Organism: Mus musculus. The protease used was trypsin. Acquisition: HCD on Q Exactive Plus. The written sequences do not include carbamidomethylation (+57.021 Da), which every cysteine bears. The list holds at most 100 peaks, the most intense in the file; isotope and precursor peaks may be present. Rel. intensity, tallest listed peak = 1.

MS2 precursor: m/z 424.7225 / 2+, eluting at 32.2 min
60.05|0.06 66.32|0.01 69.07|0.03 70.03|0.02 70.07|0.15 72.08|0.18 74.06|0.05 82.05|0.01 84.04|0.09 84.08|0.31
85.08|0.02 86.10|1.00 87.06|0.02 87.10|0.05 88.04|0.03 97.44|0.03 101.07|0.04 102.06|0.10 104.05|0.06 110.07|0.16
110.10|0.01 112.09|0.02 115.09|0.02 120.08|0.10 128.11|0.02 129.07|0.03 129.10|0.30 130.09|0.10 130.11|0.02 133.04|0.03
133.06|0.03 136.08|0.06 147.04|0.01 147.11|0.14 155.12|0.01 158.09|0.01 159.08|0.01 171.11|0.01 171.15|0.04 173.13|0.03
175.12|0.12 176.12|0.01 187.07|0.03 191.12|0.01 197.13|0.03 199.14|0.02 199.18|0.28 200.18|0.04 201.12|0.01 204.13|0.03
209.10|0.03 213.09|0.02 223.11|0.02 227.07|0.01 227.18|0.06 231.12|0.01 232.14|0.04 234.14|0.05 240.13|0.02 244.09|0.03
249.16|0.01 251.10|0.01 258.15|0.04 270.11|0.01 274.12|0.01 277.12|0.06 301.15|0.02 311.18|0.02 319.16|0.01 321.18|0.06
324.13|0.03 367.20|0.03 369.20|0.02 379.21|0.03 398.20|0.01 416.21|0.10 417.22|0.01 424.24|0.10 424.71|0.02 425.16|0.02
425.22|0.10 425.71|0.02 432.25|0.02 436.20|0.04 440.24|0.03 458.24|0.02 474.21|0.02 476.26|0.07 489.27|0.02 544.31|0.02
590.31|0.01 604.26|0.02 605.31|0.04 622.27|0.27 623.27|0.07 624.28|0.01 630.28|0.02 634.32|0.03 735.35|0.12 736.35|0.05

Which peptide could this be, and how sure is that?
1. ILGEDSSK	99%

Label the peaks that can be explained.
y1 = 147.11; y2 = 234.14; y3 = 321.18; y4 = 436.20; y6 = 622.27; y7 = 735.35; b2 = 227.18; y1-H2O = 129.10; y1-NH3 = 130.09; y5-H2O²⁺ = 274.12; y6-H2O = 604.26; a2 = 199.18; internal-GE-CO = 159.08; internal-LG = 171.11; internal-GE = 187.07; immonium S = 60.05; immonium E-H2O = 84.04; immonium K-NH3 = 84.08; immonium L/I = 86.10; immonium D = 88.04; immonium E = 102.06; immonium K-NH3 isotope = 85.08; immonium L/I isotope = 87.10; y1-H2O isotope = 130.11; a2 isotope = 200.18; y6 isotope = 623.27; y6 2nd isotope = 624.28; y7 isotope = 736.35

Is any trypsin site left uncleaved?
Zero missed sites.